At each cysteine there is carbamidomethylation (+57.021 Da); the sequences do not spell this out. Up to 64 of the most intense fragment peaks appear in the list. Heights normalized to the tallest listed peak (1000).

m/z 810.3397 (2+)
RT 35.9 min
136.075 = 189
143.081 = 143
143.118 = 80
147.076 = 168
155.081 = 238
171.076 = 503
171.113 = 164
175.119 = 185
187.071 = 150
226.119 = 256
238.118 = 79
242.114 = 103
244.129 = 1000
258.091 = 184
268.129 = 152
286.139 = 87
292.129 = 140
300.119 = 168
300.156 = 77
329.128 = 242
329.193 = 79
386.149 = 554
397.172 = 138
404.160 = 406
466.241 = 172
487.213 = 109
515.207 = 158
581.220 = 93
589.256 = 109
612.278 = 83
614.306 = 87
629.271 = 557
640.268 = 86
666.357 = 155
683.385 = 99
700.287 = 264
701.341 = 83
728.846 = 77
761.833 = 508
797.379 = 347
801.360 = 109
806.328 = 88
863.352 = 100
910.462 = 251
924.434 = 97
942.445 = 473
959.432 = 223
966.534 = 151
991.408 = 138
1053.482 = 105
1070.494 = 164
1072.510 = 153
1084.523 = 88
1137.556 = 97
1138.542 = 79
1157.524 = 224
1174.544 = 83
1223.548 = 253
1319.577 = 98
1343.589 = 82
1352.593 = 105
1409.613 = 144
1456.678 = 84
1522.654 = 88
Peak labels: {"Y immonium": 136.08, "y1+": 147.08, "y2-H2O+": 226.12, "y2+": 244.13, "b2+": 292.13, "PCA internal": 329.13, "y3-H2O+": 386.15, "y3+": 404.16, "PCAW internal": 515.21, "y5+": 629.27, "PCAWGQ internal": 700.29, "b6+": 806.33, "b7+": 863.35, "b8+": 991.41}
Candidate: YQPCAWGQPQCPQ
How sure: 0.99
Chemical formula: C70H98N20O21S2
Theoretical neutral mass: 1618.6657 Da
Share of listed intensity explained: 36%
Bonds covered: 7 of 12
Peptide ends: one end was not made by the enzyme
Order not shown by the fragments: Y1-Q2, P3-W6, P9-Q10

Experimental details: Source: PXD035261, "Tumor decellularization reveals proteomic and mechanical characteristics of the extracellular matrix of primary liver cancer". Species sampled: Homo sapiens. The study characterizes the extracellular matrix of primary liver cancers (hepatocellular carcinoma and cholangiocarcinoma) by decellularizing tumor and adjacent liver tissue and profiling the matrix proteome, alongside mechanical testing. Tumor and adjacent non-tumor matrix scaffolds from patients were analyzed by label-free proteomics, some with repeat injections. Protease for the digest: trypsin. Acquired on Orbitrap Fusion Lumos with HCD.